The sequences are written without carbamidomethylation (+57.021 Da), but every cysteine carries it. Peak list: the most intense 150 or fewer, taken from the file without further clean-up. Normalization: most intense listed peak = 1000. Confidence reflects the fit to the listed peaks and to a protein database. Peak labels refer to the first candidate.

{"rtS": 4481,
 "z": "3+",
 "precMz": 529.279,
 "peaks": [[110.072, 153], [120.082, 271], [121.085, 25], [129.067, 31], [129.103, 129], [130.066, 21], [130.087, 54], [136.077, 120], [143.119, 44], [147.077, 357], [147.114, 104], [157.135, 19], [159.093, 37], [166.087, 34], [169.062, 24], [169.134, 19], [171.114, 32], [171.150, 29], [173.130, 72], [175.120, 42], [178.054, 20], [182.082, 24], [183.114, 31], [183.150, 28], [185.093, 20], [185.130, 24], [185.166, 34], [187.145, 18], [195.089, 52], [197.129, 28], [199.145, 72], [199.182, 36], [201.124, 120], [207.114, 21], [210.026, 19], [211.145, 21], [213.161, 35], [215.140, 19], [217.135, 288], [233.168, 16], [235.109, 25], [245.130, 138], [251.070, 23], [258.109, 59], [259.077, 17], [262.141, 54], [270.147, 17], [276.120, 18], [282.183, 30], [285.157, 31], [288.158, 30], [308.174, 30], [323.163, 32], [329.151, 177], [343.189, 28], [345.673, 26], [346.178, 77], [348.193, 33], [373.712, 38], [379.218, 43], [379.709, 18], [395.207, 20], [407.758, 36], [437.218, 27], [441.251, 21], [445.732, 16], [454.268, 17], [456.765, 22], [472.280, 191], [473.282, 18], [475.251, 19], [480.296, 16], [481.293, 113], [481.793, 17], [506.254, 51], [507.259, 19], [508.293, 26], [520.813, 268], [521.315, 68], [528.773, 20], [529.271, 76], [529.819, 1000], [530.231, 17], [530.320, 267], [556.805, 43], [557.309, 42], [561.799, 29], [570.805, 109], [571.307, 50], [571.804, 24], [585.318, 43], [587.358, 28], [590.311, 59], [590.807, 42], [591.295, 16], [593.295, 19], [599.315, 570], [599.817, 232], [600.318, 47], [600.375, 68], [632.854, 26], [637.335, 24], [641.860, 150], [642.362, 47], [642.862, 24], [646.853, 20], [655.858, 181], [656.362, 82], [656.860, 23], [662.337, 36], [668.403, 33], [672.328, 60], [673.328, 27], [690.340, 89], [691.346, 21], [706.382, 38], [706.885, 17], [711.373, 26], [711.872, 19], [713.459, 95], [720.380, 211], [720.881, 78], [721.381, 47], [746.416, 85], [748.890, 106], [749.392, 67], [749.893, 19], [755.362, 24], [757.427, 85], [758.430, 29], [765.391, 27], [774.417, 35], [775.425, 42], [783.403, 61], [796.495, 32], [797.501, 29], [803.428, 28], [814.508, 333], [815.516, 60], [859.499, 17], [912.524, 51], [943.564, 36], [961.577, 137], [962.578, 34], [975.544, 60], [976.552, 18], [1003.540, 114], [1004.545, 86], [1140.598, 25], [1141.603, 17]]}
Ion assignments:
* 147.077 = y2+ +GA
* 276.120 = y3+ +E
* 783.403 = y8+
* 343.189 = b2+ +WR
* 506.254 = b3+ +Y
* 690.340 = b5+ +PS
* 345.673 = b5++
* 803.428 = b6+ +L
* 445.732 = b7++ +S
* 1003.540 = b8+ +I
* 1140.598 = b9+ +H
* 570.805 = b9++
* 599.315 = b10++ +G
* 655.858 = b11++ +I
* 720.380 = b12++ +E
* 748.890 = b13++ +G
* 129.067 = y2-H2O+
* 258.109 = y3-H2O+
* 765.391 = y8-H2O+
* 672.328 = b5-H2O+
* 437.218 = b7-NH3++
* 561.799 = b9-H2O++
* 590.311 = b10-H2O++
* 646.853 = b11-H2O++
* 711.373 = b12-H2O++
* 775.425 = a6+
* 975.544 = a8+
* 270.147 = internal SLS-H2O
* 288.158 = internal SLS
* 308.174 = internal IHG
* 395.207 = internal SIHG
* 110.072 = immonium H
* 136.077 = immonium Y
* 159.093 = immonium W
* 507.259 = b3+ isotope
* 571.307 = b9++ isotope
* 571.804 = b9++ 2nd isotope
* 590.807 = b10-H2O++ isotope
* 599.817 = b10++ isotope
* 600.318 = b10++ 2nd isotope
* 656.362 = b11++ isotope
* 656.860 = b11++ 2nd isotope
* 673.328 = b5-H2O+ isotope
* 691.346 = b5+ isotope
* 711.872 = b12-H2O++ isotope
* 720.881 = b12++ isotope
* 721.381 = b12++ 2nd isotope
* 749.392 = b13++ isotope
* 749.893 = b13++ 2nd isotope
* 976.552 = a8+ isotope
* 1004.545 = b8+ isotope
* 1141.603 = b9+ isotope
Best match: WRYPSLSIHGIEGA
Probability: 0.95
PTMs: none | Molecular formula: C73H108N20O20 | Explained intensity: 37% | Bonds covered: 11 of 13 | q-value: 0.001 | Neutral mass: 1584.815 Da | Residues whose order the peaks leave open: W1-R2, P4-S5

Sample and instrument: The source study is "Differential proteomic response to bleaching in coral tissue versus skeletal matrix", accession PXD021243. Sample conditions: organism: Montipora capitata; material: skeletal matrix; treatment: non-bleached. The sample was digested using trypsin. The mass spectrometer used was Q Exactive, with HCD as the fragmentation method.